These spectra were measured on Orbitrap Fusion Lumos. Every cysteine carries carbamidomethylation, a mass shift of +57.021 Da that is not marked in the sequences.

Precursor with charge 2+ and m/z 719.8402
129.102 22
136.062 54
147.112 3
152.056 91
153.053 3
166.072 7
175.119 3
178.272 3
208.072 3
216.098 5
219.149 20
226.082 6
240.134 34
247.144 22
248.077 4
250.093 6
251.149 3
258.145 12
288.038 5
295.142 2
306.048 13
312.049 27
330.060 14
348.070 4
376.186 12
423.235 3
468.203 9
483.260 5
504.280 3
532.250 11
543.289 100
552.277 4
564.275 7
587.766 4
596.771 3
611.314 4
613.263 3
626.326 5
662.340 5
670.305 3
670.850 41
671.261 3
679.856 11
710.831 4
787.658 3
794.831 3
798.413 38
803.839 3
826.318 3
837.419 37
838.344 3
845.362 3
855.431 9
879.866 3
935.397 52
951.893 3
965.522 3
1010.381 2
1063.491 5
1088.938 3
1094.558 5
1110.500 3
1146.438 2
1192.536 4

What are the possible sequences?
  FVEKPNT[+79.9663]PPSSR (confidence 99%)

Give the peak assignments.
175.12 -> y1, 219.15 -> a2, 240.13 -> int EK-H2O, 247.14 -> b2, 258.15 -> int EK, 376.19 -> b3, 468.20 -> y8++, 483.26 -> y9-H3PO4++, 504.28 -> b4, 532.25 -> y9++, 543.29 -> y5, 587.77 -> y10-H2O++, 596.77 -> y10++, 626.33 -> y6-H3PO4, 670.85 -> precursor-H3PO4++, 710.83 -> precursor-H2O++, 798.41 -> b7-H3PO4, 837.42 -> y8-H3PO4, 838.34 -> y7, 935.40 -> y8, 965.52 -> y9-H3PO4, 1063.49 -> y9, 1094.56 -> y10-H3PO4, 1192.54 -> y10